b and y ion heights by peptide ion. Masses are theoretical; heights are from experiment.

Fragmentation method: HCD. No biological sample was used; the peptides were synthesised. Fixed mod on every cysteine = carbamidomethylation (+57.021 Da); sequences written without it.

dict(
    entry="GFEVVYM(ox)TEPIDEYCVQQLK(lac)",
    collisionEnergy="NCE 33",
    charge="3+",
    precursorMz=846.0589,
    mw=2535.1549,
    mzs=np.array([110.071, 205.097, 334.140, 433.208, 532.277, 842.375, 943.423]),
    intensities=np.array([26, 100, 100, 68, 15, 43, 12]),
    ion=["y(1)++", "b(2)+", "b(3)+", "b(4)+", "b(5)+", "b(7)+", "b(8)+"]
)

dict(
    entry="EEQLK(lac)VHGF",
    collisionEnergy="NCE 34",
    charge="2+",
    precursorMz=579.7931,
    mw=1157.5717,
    mzs=np.array([166.086, 223.108, 259.092, 330.179, 360.167, 386.721, 387.151, 400.213, 459.235, 659.351, 772.435, 900.494]),
    intensities=np.array([3, 6, 8, 4, 100, 3, 8, 2, 50, 70, 41, 13]),
    ion=["y(1)+", "y(2)+", "b(2)+", "y(5)++", "y(3)+", "y(6)++", "b(3)+", "b(6)++", "y(4)+", "y(5)+", "y(6)+", "y(7)+"]
)

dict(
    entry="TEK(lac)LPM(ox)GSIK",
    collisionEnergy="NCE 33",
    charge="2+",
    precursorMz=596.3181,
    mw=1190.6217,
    mzs=np.array([147.113, 231.098, 260.197, 324.673, 347.229, 381.215, 404.250, 431.214, 481.273, 544.298, 551.286, 648.339, 761.423, 961.539]),
    intensities=np.array([14, 15, 3, 2, 1, 1, 7, 44, 3, 3, 3, 100, 30, 24]),
    ion=["y(1)+", "b(2)+", "y(2)+", "y(6)++", "y(3)+", "y(7)++", "y(4)+", "b(3)+", "y(8)++", "b(4)+", "y(5)+", "y(6)+", "y(7)+", "y(8)+"]
)

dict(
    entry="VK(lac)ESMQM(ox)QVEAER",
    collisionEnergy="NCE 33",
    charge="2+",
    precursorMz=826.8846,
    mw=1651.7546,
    mzs=np.array([175.119, 300.192, 304.162, 375.199, 429.234, 503.735, 504.241, 516.266, 569.255, 603.310, 612.771, 647.307, 731.368, 775.365, 777.350, 878.404, 922.401, 1006.462, 1050.459, 1137.503, 1149.528, 1224.535, 1353.577, 1553.693]),
    intensities=np.array([30, 100, 13, 41, 37, 2, 49, 10, 1, 22, 1, 3, 25, 3, 4, 28, 1, 33, 3, 19, 1, 52, 62, 1]),
    ion=["y(1)+", "b(2)+", "y(2)+", "y(3)+", "b(3)+", "y(8)++", "y(4)+", "b(4)+", "y(9)++", "y(5)+", "y(10)++", "b(5)+", "y(6)+", "b(6)+", "y(12)++", "y(7)+", "b(7)+", "y(8)+", "b(8)+", "y(9)+", "b(9)+", "y(10)+", "y(11)+", "y(12)+"]
)

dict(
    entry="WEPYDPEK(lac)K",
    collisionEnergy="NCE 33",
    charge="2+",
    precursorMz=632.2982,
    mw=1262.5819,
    mzs=np.array([147.113, 316.129, 347.229, 474.737, 476.271, 573.324, 688.351, 851.415, 948.467, 1077.510]),
    intensities=np.array([13, 18, 30, 37, 4, 100, 22, 19, 80, 3]),
    ion=["y(1)+", "b(2)+", "y(2)+", "y(7)++", "y(3)+", "y(4)+", "y(5)+", "y(6)+", "y(7)+", "y(8)+"]
)

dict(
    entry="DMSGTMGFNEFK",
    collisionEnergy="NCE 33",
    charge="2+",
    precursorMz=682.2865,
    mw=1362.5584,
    mzs=np.array([147.113, 247.075, 294.181, 334.107, 391.128, 423.224, 436.702, 492.176, 537.267, 623.216, 684.335, 741.357, 872.397, 973.445, 1030.466, 1117.498]),
    intensities=np.array([18, 60, 41, 12, 3, 12, 3, 5, 31, 1, 19, 100, 67, 26, 51, 87]),
    ion=["y(1)+", "b(2)+", "y(2)+", "b(3)+", "b(4)+", "y(3)+", "y(7)++", "b(5)+", "y(4)+", "b(6)+", "y(5)+", "y(6)+", "y(7)+", "y(8)+", "y(9)+", "y(10)+"]
)

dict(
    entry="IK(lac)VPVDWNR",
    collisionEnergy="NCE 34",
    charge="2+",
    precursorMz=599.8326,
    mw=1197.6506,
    mzs=np.array([175.119, 289.162, 314.207, 393.698, 413.276, 443.233, 475.241, 590.268, 689.337, 786.389, 885.458, 1085.574]),
    intensities=np.array([9, 1, 56, 7, 10, 1, 18, 5, 4, 100, 43, 5]),
    ion=["y(1)+", "y(2)+", "b(2)+", "y(6)++", "b(3)+", "y(7)++", "y(3)+", "y(4)+", "y(5)+", "y(6)+", "y(7)+", "y(8)+"]
)

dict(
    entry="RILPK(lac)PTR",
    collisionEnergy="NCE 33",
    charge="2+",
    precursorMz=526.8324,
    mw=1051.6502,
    mzs=np.array([175.119, 335.698, 340.726, 373.219, 383.277, 389.253, 392.240, 670.388, 680.445, 783.472, 878.546, 896.556]),
    intensities=np.array([100, 10, 8, 7, 15, 5, 7, 44, 50, 31, 20, 48]),
    ion=["y(1)+", "y(5)++", "b(5)++", "y(3)+", "b(3)+", "b(6)++", "y(6)++", "y(5)+", "b(5)+", "y(6)+", "b(7)+", "y(7)+"]
)

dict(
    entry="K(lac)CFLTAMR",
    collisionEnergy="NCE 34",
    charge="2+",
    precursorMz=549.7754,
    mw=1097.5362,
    mzs=np.array([175.119, 306.159, 377.197, 478.244, 591.328, 738.397]),
    intensities=np.array([100, 5, 8, 31, 36, 85]),
    ion=["y(1)+", "y(2)+", "y(3)+", "y(4)+", "y(5)+", "y(6)+"]
)

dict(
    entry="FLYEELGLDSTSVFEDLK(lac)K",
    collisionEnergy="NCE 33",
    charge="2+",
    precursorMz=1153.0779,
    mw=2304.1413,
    mzs=np.array([147.113, 261.160, 347.229, 424.223, 460.313, 575.340, 704.383, 851.451, 950.519, 965.498, 1037.551, 1138.599, 1225.631, 1340.658, 1510.764]),
    intensities=np.array([39, 100, 61, 19, 35, 47, 26, 67, 31, 45, 32, 16, 32, 39, 72]),
    ion=["y(1)+", "b(2)+", "y(2)+", "b(3)+", "y(3)+", "y(4)+", "y(5)+", "y(6)+", "y(7)+", "b(8)+", "y(8)+", "y(9)+", "y(10)+", "y(11)+", "y(13)+"]
)

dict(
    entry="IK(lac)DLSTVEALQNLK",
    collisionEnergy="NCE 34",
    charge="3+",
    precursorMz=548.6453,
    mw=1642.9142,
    mzs=np.array([147.113, 260.197, 308.195, 314.207, 374.240, 429.234, 502.298, 542.318, 615.382, 686.420, 730.398, 815.462, 914.531]),
    intensities=np.array([33, 13, 10, 34, 41, 80, 50, 44, 57, 80, 27, 100, 11]),
    ion=["y(1)+", "y(2)+", "y(5)++", "b(2)+", "y(3)+", "b(3)+", "y(4)+", "b(4)+", "y(5)+", "y(6)+", "b(6)+", "y(7)+", "y(8)+"]
)

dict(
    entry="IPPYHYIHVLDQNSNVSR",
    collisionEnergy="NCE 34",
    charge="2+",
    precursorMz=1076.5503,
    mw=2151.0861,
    mzs=np.array([175.119, 211.144, 262.151, 608.319, 771.382, 804.396, 841.424, 884.466, 919.423, 971.482, 1020.008, 1021.525, 1032.507, 1131.575, 1268.634, 1381.718, 1544.782, 1941.957]),
    intensities=np.array([42, 23, 8, 14, 56, 92, 12, 13, 30, 17, 17, 100, 39, 38, 75, 37, 28, 12]),
    ion=["y(1)+", "b(2)+", "y(2)+", "b(5)+", "b(6)+", "y(7)+", "y(14)++", "b(7)+", "y(8)+", "y(16)++", "y(17)++", "b(8)+", "y(9)+", "y(10)+", "y(11)+", "y(12)+", "y(13)+", "y(16)+"]
)

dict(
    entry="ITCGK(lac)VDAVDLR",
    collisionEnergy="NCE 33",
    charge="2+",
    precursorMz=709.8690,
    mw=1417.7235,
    mzs=np.array([175.119, 215.139, 288.203, 403.230, 573.336, 688.362]),
    intensities=np.array([100, 30, 81, 18, 19, 61]),
    ion=["y(1)+", "b(2)+", "y(2)+", "y(3)+", "y(5)+", "y(6)+"]
)

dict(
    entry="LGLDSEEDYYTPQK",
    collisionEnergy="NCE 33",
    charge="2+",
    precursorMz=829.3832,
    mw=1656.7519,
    mzs=np.array([147.113, 171.113, 275.171, 284.197, 372.224, 399.224, 473.272, 486.256, 615.298, 636.335, 744.330, 744.341, 799.398, 859.368, 914.425, 1022.431, 1043.468, 1172.511, 1259.543, 1374.570, 1487.654, 1544.675]),
    intensities=np.array([5, 18, 7, 5, 100, 11, 31, 1, 1, 11, 1, 1, 13, 3, 16, 2, 21, 12, 24, 26, 2, 5]),
    ion=["y(1)+", "b(2)+", "y(2)+", "b(3)+", "y(3)+", "b(4)+", "y(4)+", "b(5)+", "b(6)+", "y(5)+", "y(12)++", "b(7)+", "y(6)+", "b(8)+", "y(7)+", "b(9)+", "y(8)+", "y(9)+", "y(10)+", "y(11)+", "y(12)+", "y(13)+"]
)